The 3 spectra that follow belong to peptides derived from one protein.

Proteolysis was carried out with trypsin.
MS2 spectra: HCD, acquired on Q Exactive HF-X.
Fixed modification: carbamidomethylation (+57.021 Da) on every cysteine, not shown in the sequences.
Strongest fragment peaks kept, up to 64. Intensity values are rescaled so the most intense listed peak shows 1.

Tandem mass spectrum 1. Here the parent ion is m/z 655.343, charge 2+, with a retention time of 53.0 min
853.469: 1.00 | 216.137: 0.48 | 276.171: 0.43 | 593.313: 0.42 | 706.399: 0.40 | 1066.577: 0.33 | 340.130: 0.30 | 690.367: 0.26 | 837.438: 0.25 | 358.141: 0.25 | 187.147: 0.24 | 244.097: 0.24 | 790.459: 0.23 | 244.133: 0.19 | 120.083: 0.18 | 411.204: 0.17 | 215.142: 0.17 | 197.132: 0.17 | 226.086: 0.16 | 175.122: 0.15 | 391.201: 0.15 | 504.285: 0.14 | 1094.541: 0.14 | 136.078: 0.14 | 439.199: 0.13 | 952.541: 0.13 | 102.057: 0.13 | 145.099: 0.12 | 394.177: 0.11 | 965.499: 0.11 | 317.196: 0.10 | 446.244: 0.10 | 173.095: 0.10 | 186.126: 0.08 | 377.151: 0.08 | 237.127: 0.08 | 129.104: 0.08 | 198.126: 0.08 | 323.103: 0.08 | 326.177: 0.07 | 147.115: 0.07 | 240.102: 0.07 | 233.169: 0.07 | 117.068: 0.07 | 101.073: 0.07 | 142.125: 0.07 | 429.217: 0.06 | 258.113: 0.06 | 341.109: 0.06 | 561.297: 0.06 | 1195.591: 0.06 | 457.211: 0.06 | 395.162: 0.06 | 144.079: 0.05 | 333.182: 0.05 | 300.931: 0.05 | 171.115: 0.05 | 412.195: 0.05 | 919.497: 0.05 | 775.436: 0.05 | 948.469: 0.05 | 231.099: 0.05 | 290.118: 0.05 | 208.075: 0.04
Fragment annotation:
| m/z | ion |
|---|---|
| 853.469 | y7 |
| 593.313 | y5 |
| 706.399 | y6 |
| 1066.577 | y9 |
| 340.130 | b3-18 |
| 358.141 | b3 |
| 244.097 | b2 |
| 120.083 | imm. F |
| 226.086 | b2-18 |
| 175.122 | y1 |
| 439.199 | b4-18 |
| 952.541 | y8 |
| 102.057 | a1 |
| 317.196 | y3 |
| 446.244 | y4 |
| 429.217 | y4-17 |
| 457.211 | b4 |
Shortlist:
  ENNVFIFEAAR: confident
Likely also present: LTEQFWLDTR (2+), giving b2 215.142, y2 276.171, y3 391.201, y4 504.285, y5 690.367, y6 837.438, y7 965.499, y8 1094.541, y9 1195.591

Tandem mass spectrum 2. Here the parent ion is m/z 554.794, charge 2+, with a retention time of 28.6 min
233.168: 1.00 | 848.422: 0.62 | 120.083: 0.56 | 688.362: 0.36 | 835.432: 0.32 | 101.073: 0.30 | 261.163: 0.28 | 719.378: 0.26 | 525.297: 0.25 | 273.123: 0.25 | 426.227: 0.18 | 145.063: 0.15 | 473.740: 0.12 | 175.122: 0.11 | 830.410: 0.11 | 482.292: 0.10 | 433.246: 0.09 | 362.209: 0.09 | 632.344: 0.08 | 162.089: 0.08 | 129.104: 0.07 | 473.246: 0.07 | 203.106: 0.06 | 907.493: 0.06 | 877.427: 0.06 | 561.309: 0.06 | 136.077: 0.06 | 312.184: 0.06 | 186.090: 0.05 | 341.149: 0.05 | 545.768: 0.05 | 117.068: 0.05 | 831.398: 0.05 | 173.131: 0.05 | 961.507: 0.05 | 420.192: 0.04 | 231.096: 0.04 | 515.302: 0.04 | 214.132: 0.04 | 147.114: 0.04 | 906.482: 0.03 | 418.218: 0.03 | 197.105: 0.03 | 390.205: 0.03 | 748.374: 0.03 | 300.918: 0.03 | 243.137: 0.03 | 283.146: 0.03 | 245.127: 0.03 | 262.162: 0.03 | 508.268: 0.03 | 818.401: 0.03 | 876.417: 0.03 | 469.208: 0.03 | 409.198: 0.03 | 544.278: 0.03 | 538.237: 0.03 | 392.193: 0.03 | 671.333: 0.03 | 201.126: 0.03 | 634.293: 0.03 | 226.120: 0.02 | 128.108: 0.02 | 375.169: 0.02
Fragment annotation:
| m/z | ion |
|---|---|
| 233.168 | a2 |
| 848.422 | b8 |
| 120.083 | imm. F |
| 101.073 | imm. Q |
| 261.163 | b2 |
| 719.378 | y7 |
| 830.410 | b8-18 |
| 433.246 | y4 |
| 362.209 | y3 |
| 632.344 | y6 |
| 129.104 | y1-18 |
| 561.309 | y5 |
| 831.398 | b8-17 |
| 961.507 | y9 |
| 147.114 | y1 |
| 390.205 | b3 |
| 243.137 | internal IE |
| 544.278 | y5-17 |
Shortlist:
  FIESAQATNK: confident
Likely also present: SGQFYVNHR (2+), giving b2 145.063, y1 175.122, b3 273.123, y2 312.184, b4 420.192, y3 426.227, y4 525.297, y5 688.362, y6 835.432

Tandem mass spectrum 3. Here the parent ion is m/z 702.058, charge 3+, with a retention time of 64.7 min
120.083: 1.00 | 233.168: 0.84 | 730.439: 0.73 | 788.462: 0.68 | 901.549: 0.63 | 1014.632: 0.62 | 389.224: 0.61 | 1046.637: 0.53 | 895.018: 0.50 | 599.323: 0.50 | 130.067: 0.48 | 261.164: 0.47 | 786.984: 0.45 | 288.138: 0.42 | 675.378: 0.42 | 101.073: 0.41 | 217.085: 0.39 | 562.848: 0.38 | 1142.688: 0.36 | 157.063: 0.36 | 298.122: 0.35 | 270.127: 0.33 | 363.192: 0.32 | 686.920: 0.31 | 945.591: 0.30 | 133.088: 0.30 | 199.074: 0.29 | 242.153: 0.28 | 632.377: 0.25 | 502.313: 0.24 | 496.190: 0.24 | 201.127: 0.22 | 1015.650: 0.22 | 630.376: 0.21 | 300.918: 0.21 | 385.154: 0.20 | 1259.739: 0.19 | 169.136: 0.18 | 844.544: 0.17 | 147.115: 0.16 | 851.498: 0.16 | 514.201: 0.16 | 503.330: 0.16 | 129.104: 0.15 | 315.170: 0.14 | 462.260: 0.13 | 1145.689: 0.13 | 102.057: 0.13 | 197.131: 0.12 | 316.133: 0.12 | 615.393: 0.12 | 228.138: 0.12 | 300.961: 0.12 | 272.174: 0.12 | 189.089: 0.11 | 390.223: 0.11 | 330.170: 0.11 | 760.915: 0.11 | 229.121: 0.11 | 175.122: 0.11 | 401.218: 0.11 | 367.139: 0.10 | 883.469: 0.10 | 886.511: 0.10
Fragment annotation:
| m/z | ion |
|---|---|
| 730.439 | y13^2+ |
| 1046.637 | y9 |
| 895.018 | y16^2+ |
| 786.984 | y14^2+ |
| 288.138 | a2 |
| 298.122 | b2-18 |
| 686.920 | y12^2+ |
| 945.591 | y8 |
| 632.377 | y5 |
| 630.376 | y11^2+ |
| 385.154 | b3-18 |
| 1259.739 | y11 |
| 844.544 | y7 |
| 147.115 | y1 |
| 851.498 | y15^2+ |
| 514.201 | b4-18 |
| 503.330 | y4 |
| 129.104 | y1-18 |
| 315.170 | internal SLN |
| 1145.689 | y10 |
| 102.057 | a1 |
| 316.133 | b2 |
| 330.170 | internal SEL |
| 886.511 | y16-17^2+ |
Shortlist:
  EWSELSLNVTTLVESLRK: confident
Likely also present: FLQLLLNVVSEK (2+), giving b2 261.164, y3 363.192, b3 389.224, y4 462.260, b5 615.393, y6 675.378, y7 788.462, y8 901.549, y9 1014.632, y10 1142.688

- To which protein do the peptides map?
  Gfo/Idh/MocA family oxidoreductase (BTBSAS_160018, A0A1D2KBP8, Brochothrix thermosphacta).

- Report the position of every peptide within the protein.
  FIESAQATNK (16-25), ENNVFIFEAAR (114-124), EWSELSLNVTTLVESLRK (307-324).

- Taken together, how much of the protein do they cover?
  They account for 39 of the protein's 331 residues (12%).